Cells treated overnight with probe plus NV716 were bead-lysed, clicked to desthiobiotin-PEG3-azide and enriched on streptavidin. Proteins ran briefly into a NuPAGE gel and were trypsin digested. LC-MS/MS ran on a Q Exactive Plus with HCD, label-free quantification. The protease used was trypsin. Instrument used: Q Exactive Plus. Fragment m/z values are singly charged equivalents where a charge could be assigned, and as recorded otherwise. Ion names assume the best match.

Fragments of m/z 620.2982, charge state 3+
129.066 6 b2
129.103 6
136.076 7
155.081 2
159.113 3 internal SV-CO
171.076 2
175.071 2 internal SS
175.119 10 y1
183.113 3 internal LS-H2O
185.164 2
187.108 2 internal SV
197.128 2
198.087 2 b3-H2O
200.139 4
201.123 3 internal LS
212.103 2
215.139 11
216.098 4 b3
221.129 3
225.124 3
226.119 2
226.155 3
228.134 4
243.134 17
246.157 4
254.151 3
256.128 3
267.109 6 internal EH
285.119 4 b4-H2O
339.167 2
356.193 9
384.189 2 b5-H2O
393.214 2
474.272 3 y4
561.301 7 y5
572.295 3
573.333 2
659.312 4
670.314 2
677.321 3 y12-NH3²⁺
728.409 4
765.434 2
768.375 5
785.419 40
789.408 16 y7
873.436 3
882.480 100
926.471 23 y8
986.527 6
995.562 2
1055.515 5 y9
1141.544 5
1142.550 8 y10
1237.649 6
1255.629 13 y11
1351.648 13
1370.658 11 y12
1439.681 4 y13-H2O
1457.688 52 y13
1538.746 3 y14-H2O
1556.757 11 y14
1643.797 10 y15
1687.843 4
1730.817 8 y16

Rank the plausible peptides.
GASSVSDLSEHIDSAVER (99%)